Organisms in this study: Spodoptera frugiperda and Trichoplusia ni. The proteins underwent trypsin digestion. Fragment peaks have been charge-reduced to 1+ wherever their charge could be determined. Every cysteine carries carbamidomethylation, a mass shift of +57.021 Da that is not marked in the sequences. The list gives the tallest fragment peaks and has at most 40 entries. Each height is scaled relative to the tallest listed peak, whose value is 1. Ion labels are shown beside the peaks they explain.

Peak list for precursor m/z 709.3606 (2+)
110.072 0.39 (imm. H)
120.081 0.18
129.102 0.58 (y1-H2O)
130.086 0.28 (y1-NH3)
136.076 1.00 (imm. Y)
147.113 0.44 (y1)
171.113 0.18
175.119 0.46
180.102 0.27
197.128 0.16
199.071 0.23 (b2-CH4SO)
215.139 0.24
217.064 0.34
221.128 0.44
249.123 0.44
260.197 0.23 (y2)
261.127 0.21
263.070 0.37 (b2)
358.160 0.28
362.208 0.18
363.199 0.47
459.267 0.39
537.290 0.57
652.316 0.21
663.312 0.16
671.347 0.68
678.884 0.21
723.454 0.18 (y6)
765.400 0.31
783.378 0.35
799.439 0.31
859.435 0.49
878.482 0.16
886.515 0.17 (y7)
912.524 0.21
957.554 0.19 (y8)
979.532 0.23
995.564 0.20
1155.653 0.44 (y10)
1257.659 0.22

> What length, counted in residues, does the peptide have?
Residue count: 12.

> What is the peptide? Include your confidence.
M[+15.9949]DPTAYHVNILK (prob. 0.99)

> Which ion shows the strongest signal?
The signal at m/z 136.076 corresponds to imm. Y, namely the immonium ion of tyrosine.

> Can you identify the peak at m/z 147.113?
Peak m/z 147.113 -> y1: the last residue (K), charge 1+.

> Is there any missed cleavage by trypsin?
None were missed.

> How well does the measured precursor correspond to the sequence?
Calculation gives m/z 709.3608, hence an error of -0.3 ppm.